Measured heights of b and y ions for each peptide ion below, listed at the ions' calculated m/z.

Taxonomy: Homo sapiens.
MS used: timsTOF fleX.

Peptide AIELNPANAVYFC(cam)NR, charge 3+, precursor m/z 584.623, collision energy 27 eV
m/z: 427.255 | int: 65 | ion: b4;
m/z: 541.298 | int: 44 | ion: b5;
m/z: 596.261 | int: 100 | ion: y4;
m/z: 638.351 | int: 70 | ion: b6;
m/z: 663.306 | int: 12 | ion: y11++;
m/z: 709.388 | int: 23 | ion: b7;
m/z: 759.324 | int: 82 | ion: y5;
m/z: 823.431 | int: 36 | ion: b8;
m/z: 858.393 | int: 39 | ion: y6;
m/z: 894.468 | int: 23 | ion: b9;
m/z: 993.536 | int: 24 | ion: b10;
m/z: 1043.473 | int: 26 | ion: y8;
m/z: 1211.563 | int: 8 | ion: y10

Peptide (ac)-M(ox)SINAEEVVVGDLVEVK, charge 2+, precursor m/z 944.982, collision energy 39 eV
m/z: 375.224 | int: 100 | ion: y3;
m/z: 474.292 | int: 7 | ion: y4;
m/z: 702.403 | int: 65 | ion: y6;
m/z: 759.425 | int: 22 | ion: y7;
m/z: 858.493 | int: 34 | ion: y8;
m/z: 957.562 | int: 43 | ion: y9;
m/z: 1056.630 | int: 15 | ion: y10;
m/z: 1185.672 | int: 54 | ion: y11;
m/z: 1499.795 | int: 18 | ion: y14

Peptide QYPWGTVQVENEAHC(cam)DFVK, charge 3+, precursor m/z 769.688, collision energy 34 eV
m/z: 292.129 | int: 92 | ion: b2;
m/z: 389.182 | int: 67 | ion: b3;
m/z: 403.187 | int: 54 | ion: y6++;
m/z: 560.248 | int: 85 | ion: y9++;
m/z: 674.304 | int: 60 | ion: y11++;
m/z: 787.867 | int: 100 | ion: y13++;
m/z: 805.366 | int: 45 | ion: y6;
m/z: 838.391 | int: 59 | ion: y14++;
m/z: 866.902 | int: 81 | ion: y15++;
m/z: 876.403 | int: 53 | ion: y7;
m/z: 959.941 | int: 98 | ion: y16++;
m/z: 960.457 | int: 26 | ion: b8;
m/z: 1005.446 | int: 23 | ion: y8;
m/z: 1008.468 | int: 93 | ion: y17++;
m/z: 1059.526 | int: 52 | ion: b9;
m/z: 1119.489 | int: 48 | ion: y9;
m/z: 1248.531 | int: 36 | ion: y10;
m/z: 1347.600 | int: 52 | ion: y11

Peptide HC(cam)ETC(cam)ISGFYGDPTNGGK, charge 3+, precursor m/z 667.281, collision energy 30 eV
m/z: 261.156 | int: 37 | ion: y3;
m/z: 344.613 | int: 49 | ion: b5++;
m/z: 401.155 | int: 100 | ion: b6++;
m/z: 444.671 | int: 79 | ion: b7++;
m/z: 454.709 | int: 73 | ion: y9++;
m/z: 528.187 | int: 82 | ion: b4;
m/z: 528.243 | int: 87 | ion: y10++;
m/z: 546.716 | int: 57 | ion: b9++;
m/z: 573.299 | int: 37 | ion: y6;
m/z: 600.270 | int: 57 | ion: y12++;
m/z: 656.758 | int: 47 | ion: b11++;
m/z: 656.812 | int: 70 | ion: y13++;
m/z: 688.218 | int: 50 | ion: b5;
m/z: 688.326 | int: 34 | ion: y7;
m/z: 745.348 | int: 85 | ion: y8;
m/z: 801.302 | int: 83 | ion: b6;
m/z: 888.334 | int: 37 | ion: b7;
m/z: 898.854 | int: 57 | ion: b16++;
m/z: 908.411 | int: 59 | ion: y9;
m/z: 945.355 | int: 86 | ion: b8;
m/z: 1055.479 | int: 18 | ion: y10;
m/z: 1092.424 | int: 60 | ion: b9;
m/z: 1112.501 | int: 42 | ion: y11;
m/z: 1199.533 | int: 29 | ion: y12

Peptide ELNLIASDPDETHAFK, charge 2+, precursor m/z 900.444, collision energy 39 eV
m/z: 357.177 | int: 33 | ion: b3;
m/z: 470.261 | int: 100 | ion: b4;
m/z: 583.345 | int: 32 | ion: b5;
m/z: 603.325 | int: 10 | ion: y5;
m/z: 654.382 | int: 87 | ion: b6;
m/z: 847.394 | int: 51 | ion: y7;
m/z: 856.441 | int: 27 | ion: b8;
m/z: 944.447 | int: 33 | ion: y8;
m/z: 1146.506 | int: 61 | ion: y10;
m/z: 1197.563 | int: 45 | ion: b11;
m/z: 1217.543 | int: 43 | ion: y11;
m/z: 1330.627 | int: 30 | ion: y12

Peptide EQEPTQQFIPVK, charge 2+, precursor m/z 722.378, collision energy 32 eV
m/z: 258.108 | int: 24 | ion: b2;
m/z: 343.234 | int: 16 | ion: y3;
m/z: 387.151 | int: 100 | ion: b3;
m/z: 456.318 | int: 29 | ion: y4;
m/z: 484.204 | int: 27 | ion: b4;
m/z: 585.251 | int: 21 | ion: b5;
m/z: 603.386 | int: 12 | ion: y5;
m/z: 713.310 | int: 34 | ion: b6;
m/z: 731.445 | int: 36 | ion: y6;
m/z: 841.369 | int: 30 | ion: b7;
m/z: 859.504 | int: 29 | ion: y7;
m/z: 960.551 | int: 13 | ion: y8;
m/z: 988.437 | int: 24 | ion: b8;
m/z: 1057.604 | int: 88 | ion: y9;
m/z: 1101.521 | int: 55 | ion: b9;
m/z: 1186.647 | int: 41 | ion: y10;
m/z: 1297.642 | int: 11 | ion: b11

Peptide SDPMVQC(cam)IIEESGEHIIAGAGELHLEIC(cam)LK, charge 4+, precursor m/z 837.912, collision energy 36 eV
m/z: 420.228 | int: 61 | ion: y3;
m/z: 431.159 | int: 60 | ion: b4;
m/z: 530.228 | int: 100 | ion: b5;
m/z: 533.312 | int: 42 | ion: y4;
m/z: 658.286 | int: 46 | ion: b6;
m/z: 705.874 | int: 69 | ion: y13++;
m/z: 775.438 | int: 45 | ion: y6;
m/z: 912.497 | int: 45 | ion: y7;
m/z: 913.408 | int: 55 | ion: b16++;
m/z: 1005.469 | int: 69 | ion: b18++;
m/z: 1162.530 | int: 52 | ion: b22++;
m/z: 1173.528 | int: 15 | ion: b10

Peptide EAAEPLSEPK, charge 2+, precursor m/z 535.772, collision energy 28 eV
m/z: 201.087 | int: 43 | ion: b2;
m/z: 244.166 | int: 41 | ion: y2;
m/z: 401.167 | int: 88 | ion: b4;
m/z: 460.240 | int: 37 | ion: y4;
m/z: 498.219 | int: 58 | ion: b5;
m/z: 573.324 | int: 48 | ion: y5;
m/z: 611.304 | int: 56 | ion: b6;
m/z: 670.377 | int: 100 | ion: y6;
m/z: 799.420 | int: 38 | ion: y7;
m/z: 827.378 | int: 35 | ion: b8;
m/z: 870.457 | int: 44 | ion: y8;
m/z: 941.494 | int: 30 | ion: y9

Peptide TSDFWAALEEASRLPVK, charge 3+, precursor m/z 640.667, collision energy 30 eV
m/z: 304.114 | int: 22 | ion: b3;
m/z: 343.234 | int: 27 | ion: y3;
m/z: 451.182 | int: 33 | ion: b4;
m/z: 456.318 | int: 23 | ion: y4;
m/z: 514.790 | int: 20 | ion: y9++;
m/z: 571.332 | int: 24 | ion: y10++;
m/z: 606.851 | int: 33 | ion: y11++;
m/z: 637.262 | int: 33 | ion: b5;
m/z: 642.370 | int: 76 | ion: y12++;
m/z: 699.451 | int: 11 | ion: y6;
m/z: 708.299 | int: 25 | ion: b6;
m/z: 735.409 | int: 73 | ion: y13++;
m/z: 770.488 | int: 11 | ion: y7;
m/z: 779.336 | int: 25 | ion: b7;
m/z: 808.943 | int: 44 | ion: y14++;
m/z: 866.457 | int: 100 | ion: y15++;
m/z: 892.420 | int: 19 | ion: b8;
m/z: 899.531 | int: 19 | ion: y8;
m/z: 909.973 | int: 47 | ion: y16++;
m/z: 1028.573 | int: 27 | ion: y9;
m/z: 1141.658 | int: 13 | ion: y10;
m/z: 1283.732 | int: 21 | ion: y12

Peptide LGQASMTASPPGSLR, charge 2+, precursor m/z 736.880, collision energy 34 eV
m/z: 299.171 | int: 34 | ion: b3;
m/z: 432.257 | int: 27 | ion: y4;
m/z: 457.241 | int: 47 | ion: b5;
m/z: 529.309 | int: 28 | ion: y5;
m/z: 588.281 | int: 32 | ion: b6;
m/z: 626.362 | int: 100 | ion: y6;
m/z: 689.329 | int: 18 | ion: b7;
m/z: 713.394 | int: 40 | ion: y7;
m/z: 760.366 | int: 52 | ion: b8;
m/z: 784.431 | int: 31 | ion: y8;
m/z: 847.398 | int: 46 | ion: b9;
m/z: 885.479 | int: 18 | ion: y9;
m/z: 1016.519 | int: 47 | ion: y10;
m/z: 1098.525 | int: 14 | ion: b12;
m/z: 1103.551 | int: 23 | ion: y11;
m/z: 1174.589 | int: 35 | ion: y12

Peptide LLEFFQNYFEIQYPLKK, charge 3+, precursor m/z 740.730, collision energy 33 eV
m/z: 227.175 | int: 28 | ion: b2;
m/z: 485.345 | int: 69 | ion: y4;
m/z: 503.286 | int: 37 | ion: b4;
m/z: 648.408 | int: 56 | ion: y5;
m/z: 721.888 | int: 73 | ion: y11++;
m/z: 776.466 | int: 66 | ion: y6;
m/z: 778.413 | int: 68 | ion: b6;
m/z: 785.917 | int: 52 | ion: y12++;
m/z: 859.451 | int: 42 | ion: y13++;
m/z: 932.985 | int: 100 | ion: y14++;
m/z: 997.507 | int: 35 | ion: y15++;
m/z: 1018.593 | int: 38 | ion: y8;
m/z: 1054.049 | int: 32 | ion: y16++;
m/z: 1055.520 | int: 54 | ion: b8;
m/z: 1202.588 | int: 19 | ion: b9

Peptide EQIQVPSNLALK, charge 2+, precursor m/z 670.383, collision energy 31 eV
m/z: 258.108 | int: 81 | ion: b2;
m/z: 331.234 | int: 100 | ion: y3;
m/z: 371.193 | int: 44 | ion: b3;
m/z: 499.251 | int: 24 | ion: b4;
m/z: 598.320 | int: 56 | ion: b5;
m/z: 645.393 | int: 46 | ion: y6;
m/z: 742.446 | int: 89 | ion: y7;
m/z: 841.514 | int: 92 | ion: y8;
m/z: 969.573 | int: 95 | ion: y9;
m/z: 1082.657 | int: 19 | ion: y10

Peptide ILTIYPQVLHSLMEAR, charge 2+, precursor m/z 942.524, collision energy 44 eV
m/z: 227.175 | int: 80 | ion: b2;
m/z: 246.156 | int: 85 | ion: y2;
m/z: 328.223 | int: 73 | ion: b3;
m/z: 441.307 | int: 43 | ion: b4;
m/z: 506.239 | int: 72 | ion: y4;
m/z: 604.370 | int: 94 | ion: b5;
m/z: 706.355 | int: 100 | ion: y6;
m/z: 843.414 | int: 34 | ion: y7;
m/z: 956.498 | int: 61 | ion: y8;
m/z: 1041.634 | int: 88 | ion: b9;
m/z: 1055.567 | int: 41 | ion: y9;
m/z: 1280.678 | int: 38 | ion: y11;
m/z: 1443.741 | int: 51 | ion: y12

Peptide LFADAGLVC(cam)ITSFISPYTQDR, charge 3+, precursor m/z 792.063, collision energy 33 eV
m/z: 261.160 | int: 48 | ion: b2;
m/z: 390.188 | int: 57 | ion: y6++;
m/z: 433.704 | int: 6 | ion: y7++;
m/z: 518.261 | int: 17 | ion: b5;
m/z: 607.296 | int: 57 | ion: y10++;
m/z: 682.315 | int: 28 | ion: y5;
m/z: 688.366 | int: 41 | ion: b7;
m/z: 779.368 | int: 74 | ion: y6;
m/z: 787.435 | int: 100 | ion: b8;
m/z: 794.377 | int: 18 | ion: y13++;
m/z: 843.911 | int: 52 | ion: y14++;
m/z: 866.400 | int: 41 | ion: y7;
m/z: 947.466 | int: 43 | ion: b9;
m/z: 979.484 | int: 33 | ion: y8;
m/z: 1126.553 | int: 37 | ion: y9;
m/z: 1248.629 | int: 40 | ion: b12;
m/z: 1395.698 | int: 25 | ion: b13